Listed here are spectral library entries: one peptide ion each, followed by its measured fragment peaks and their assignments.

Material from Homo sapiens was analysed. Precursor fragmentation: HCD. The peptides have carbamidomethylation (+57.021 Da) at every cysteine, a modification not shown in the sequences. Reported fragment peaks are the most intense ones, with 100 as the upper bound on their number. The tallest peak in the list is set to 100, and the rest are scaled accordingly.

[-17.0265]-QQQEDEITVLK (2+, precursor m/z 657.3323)
101.0714 60 Imm-Q
102.0552 10 Imm-E
110.0716 27
120.0812 10
129.0661 40
129.1024 50 y1-H2O
130.0866 27 y1-NH3
136.0754 6
141.1022 6
147.1128 88 y1
159.0914 6
169.0610 11
175.1186 12
186.0876 23
195.0761 15
201.1237 8 internal-TV
207.1130 9
212.1032 38 a2
213.0870 5
222.0868 12 b2-H2O
223.0714 9 b2-NH3
235.1084 8
239.1136 4
240.0978 100 b2
241.0811 18
242.1859 9 y2-H2O
245.0760 14 internal-ED
257.1246 12 internal-QQ
258.1085 29 internal-QE
260.1967 89 y2
269.1607 14
296.1936 5
298.1016 3
314.2067 7 internal-ITV
315.1308 3
323.1346 6
351.1301 27 b3-NH3
352.1135 3
355.1247 6 internal-QED-H2O
356.1065 10 internal-EDE-H2O
359.2648 33 y3
368.1560 78 b3
373.1347 11 internal-QED
374.1171 3 internal-EDE
415.2074 6
441.1987 15
443.2040 7
459.2090 7 internal-DEIT
460.3128 75 y4
463.1459 6
467.1409 6
480.1722 6 b4-NH3
485.1515 6
497.1990 22 b4
505.8047 24
508.2516 8
519.7781 9
528.7820 37 y9-H2O++
540.2693 14
541.3197 6
552.2284 6
558.2739 6
560.1617 8
570.2400 8
571.2597 7
573.3965 35 y5
577.1871 6
581.3019 9
582.3059 10
602.2454 6
612.2258 24 b5
649.3634 7
651.7808 3
652.2822 6
669.3054 6
681.2730 7
684.4287 5 y6-H2O
702.4409 30 y6
724.2394 8 b6-NH3
741.2656 14 b6
745.4827 13
767.3812 5
768.3667 20
797.3595 4
817.4659 66 y7
854.4383 6
869.4105 8
873.5432 14
925.4498 11
928.4954 15 y8-H2O
943.4584 9
946.5080 53 y8
987.5164 5
1010.5863 3
1017.4970 6
1039.5306 9
1056.5480 15 y9-H2O
1057.5356 20 y9-NH3
1074.5590 12 y9
1129.5991 3
Estimated probability: 0.99

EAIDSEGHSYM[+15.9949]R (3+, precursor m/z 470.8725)
110.0718 9 Imm-H
129.0549 1
129.1026 2
136.0768 2 Imm-Y
143.1177 2
147.1135 2
155.0822 25
157.1340 8
158.0929 2 y1-NH3
167.0941 2 internal-GH-CO
173.0933 18 a2
175.0724 8 internal-DS-CO
175.1196 8 y1
183.0772 17 b2-H2O
183.1128 1
185.0556 2 internal-DS-H2O
187.1471 2
189.0885 2 internal-SE-CO
195.0887 6 internal-GH
199.0722 2 internal-SE-H2O
201.0878 11 b2
201.1241 7 internal-ID-CO
203.0674 9 internal-DS
217.0833 2 internal-SE
217.1082 2
219.1019 1
229.1194 11 internal-ID
232.1754 1
239.0901 2
243.0490 2
253.1431 2
254.1454 2
258.1563 2 y2-CH4SO
268.1673 16
272.1731 2
274.1036 1 internal-SEG
296.1633 6 b3-H2O
314.0996 6
322.1540 2 y2
323.1601 11 y5-CH4SO++
334.1522 2
342.6658 2
343.1620 2
346.1544 3 y5-H2O++
351.6708 9 y6-CH4SO++
355.1595 16 y5++
365.1842 3
366.1515 3
366.9346 2
374.6658 3 y6-H2O++
383.1699 2
383.6703 23 y6++
384.6647 2
388.7261 1
405.9115 2
407.1866 7
411.1662 3 internal-SEGH
416.1914 5 y7-CH4SO++
421.2216 7 y3-CH4SO
425.9270 2
426.9228 3
439.1833 10 y7-H2O++
439.6925 3
448.1940 10 y7++
455.6920 2
459.7085 27 y8-CH4SO++
482.7060 11 y8-H2O++
485.2227 9 y3
490.2397 2
491.7090 44 y8++
498.1969 6
508.2514 22 y4-CH4SO
508.7183 13
517.2234 57 y9-CH4SO++
522.7138 2
526.1923 8
531.7068 5
540.2169 31 y9-H2O++
542.7180 2
549.2227 100 y9++
572.2540 30 y4
573.7673 11 y10-CH4SO++
574.2618 10
597.2605 3
605.7660 14 y10++
611.2787 2
613.2242 2
633.2732 2
641.2821 2 y11++
645.3135 9 y5-CH4SO
667.3508 2
702.3345 22 y6-CH4SO
709.3140 7 y5
748.2935 2
766.3340 17 y6
791.3947 2
831.3745 8 y7-CH4SO
895.3849 6 y7
918.4068 2 y8-CH4SO
1033.4343 2 y9-CH4SO
Estimated probability: 0.99